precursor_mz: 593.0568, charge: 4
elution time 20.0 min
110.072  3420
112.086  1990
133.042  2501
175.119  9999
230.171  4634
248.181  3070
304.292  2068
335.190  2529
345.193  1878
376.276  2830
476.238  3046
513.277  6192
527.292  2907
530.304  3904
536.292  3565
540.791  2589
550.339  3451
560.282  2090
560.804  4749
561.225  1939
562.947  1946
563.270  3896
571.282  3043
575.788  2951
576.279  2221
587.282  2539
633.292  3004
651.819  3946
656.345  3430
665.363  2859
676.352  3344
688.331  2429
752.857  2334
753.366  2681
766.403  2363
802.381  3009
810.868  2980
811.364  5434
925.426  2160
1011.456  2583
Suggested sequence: (tmt)-SQDPTHPSAPQEVTDSSK(tmt)
Assignment confidence: 90%
Close rivals: nothing close
Monoisotopic mass: 2368.1912 Da | Matched intensity: 22% | Bonds covered: 8 of 17 | Taxon: Rattus norvegicus | Measured neutral mass: 2368.198 Da | Stretches of unproven order: S1-D3, P4-A9, P10-Q11
Assignments: imm H (110.072), y1 (376.276), y3 (550.339), b3 (560.282), b9^2 (575.788), y4 (665.363), b11^2 (688.331), b12^2 (752.857), y5 (766.403), b13^2 (802.381)

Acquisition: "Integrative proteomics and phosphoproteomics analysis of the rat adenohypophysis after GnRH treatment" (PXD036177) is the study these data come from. The origin of the sample is Rattus norvegicus. Experimental condition: material: adenohypophysis; multiplexed conditions: negative control and GnRH (gonadorelin) treated. The digesting enzyme was trypsin. Instrument = Q Exactive HF; fragmentation = HCD.